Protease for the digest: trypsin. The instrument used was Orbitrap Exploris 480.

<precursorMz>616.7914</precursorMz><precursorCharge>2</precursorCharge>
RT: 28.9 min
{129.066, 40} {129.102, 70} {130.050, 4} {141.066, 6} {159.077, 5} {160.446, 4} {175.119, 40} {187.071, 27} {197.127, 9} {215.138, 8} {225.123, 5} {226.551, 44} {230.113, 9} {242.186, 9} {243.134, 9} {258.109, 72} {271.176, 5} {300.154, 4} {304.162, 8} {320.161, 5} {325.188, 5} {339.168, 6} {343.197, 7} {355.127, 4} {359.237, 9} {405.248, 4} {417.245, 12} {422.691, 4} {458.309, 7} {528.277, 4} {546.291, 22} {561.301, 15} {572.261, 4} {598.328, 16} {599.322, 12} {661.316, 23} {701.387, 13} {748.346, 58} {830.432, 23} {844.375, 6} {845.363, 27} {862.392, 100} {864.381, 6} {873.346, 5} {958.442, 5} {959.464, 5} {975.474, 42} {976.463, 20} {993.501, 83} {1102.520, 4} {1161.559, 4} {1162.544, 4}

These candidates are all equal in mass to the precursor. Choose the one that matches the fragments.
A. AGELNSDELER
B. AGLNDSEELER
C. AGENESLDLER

Answer: A
Matched b and y ions: 11 for A, 6 for B and 7 for C.

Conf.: almost certain, 99%
Peak assignments: 862.39 = y7, 258.11 = b3, 748.35 = y6, 975.47 = y8, 129.07 = b2, 175.12 = y1, 845.36 = y7-17, 187.07 = internal GE, 661.32 = y5, 546.29 = y4, 417.25 = y3, 243.13 = internal EL, 230.11 = a3, 215.14 = internal EL-28, 304.16 = y2, 844.38 = y7-18, 225.12 = internal EL-18, 958.44 = y8-17, 159.08 = internal GE-28, 528.28 = y4-18, 300.15 = internal GEL, 572.26 = b6, 422.69 = y7-18(2+)